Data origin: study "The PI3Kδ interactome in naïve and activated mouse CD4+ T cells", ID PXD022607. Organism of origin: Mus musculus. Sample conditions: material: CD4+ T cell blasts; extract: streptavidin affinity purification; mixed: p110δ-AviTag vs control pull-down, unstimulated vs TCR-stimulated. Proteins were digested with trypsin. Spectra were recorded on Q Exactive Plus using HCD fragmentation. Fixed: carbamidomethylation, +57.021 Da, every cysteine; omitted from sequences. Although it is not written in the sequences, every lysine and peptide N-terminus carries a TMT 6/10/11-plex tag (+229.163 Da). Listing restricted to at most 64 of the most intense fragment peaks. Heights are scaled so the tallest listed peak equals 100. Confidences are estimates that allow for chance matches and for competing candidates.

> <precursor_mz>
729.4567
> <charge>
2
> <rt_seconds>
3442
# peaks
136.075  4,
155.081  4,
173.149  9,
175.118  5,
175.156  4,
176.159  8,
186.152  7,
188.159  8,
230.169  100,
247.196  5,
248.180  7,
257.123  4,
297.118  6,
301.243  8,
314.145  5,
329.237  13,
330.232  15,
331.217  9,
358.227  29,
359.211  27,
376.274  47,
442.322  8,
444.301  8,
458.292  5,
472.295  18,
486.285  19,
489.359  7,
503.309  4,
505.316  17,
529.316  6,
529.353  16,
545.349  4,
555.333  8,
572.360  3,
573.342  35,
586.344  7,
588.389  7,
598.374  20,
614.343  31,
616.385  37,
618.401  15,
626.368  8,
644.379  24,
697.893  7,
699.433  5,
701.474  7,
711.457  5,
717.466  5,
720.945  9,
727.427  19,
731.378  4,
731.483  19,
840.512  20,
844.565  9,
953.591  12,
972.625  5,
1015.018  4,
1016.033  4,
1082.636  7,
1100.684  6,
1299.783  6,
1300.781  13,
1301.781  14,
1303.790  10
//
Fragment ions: {"whole tag": 230.169, "y1": 376.274, "b3": 614.343, "b1": 358.227, "b5": 840.512, "y4": 731.483, "b4": 727.427, "b2": 486.285, "y2": 505.316, "y3": 618.401, "a1": 330.232, "b6": 953.591, "precursor-NH3²⁺": 720.945, "y5": 844.565, "b7": 1082.636, "a3": 586.344, "y7": 1100.684, "a4": 699.433, "y6": 972.625, "a2": 458.292}
First choice: QQQILLEK, probability 0.99
Elemental formula: C60[13C]8H118N14[15N]2O18
Precursor mass error: -2.1 ppm
Cleavages seen: 7 of 7
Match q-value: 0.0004
Organism: Mus musculus
Precursor neutral mass: 1456.899 Da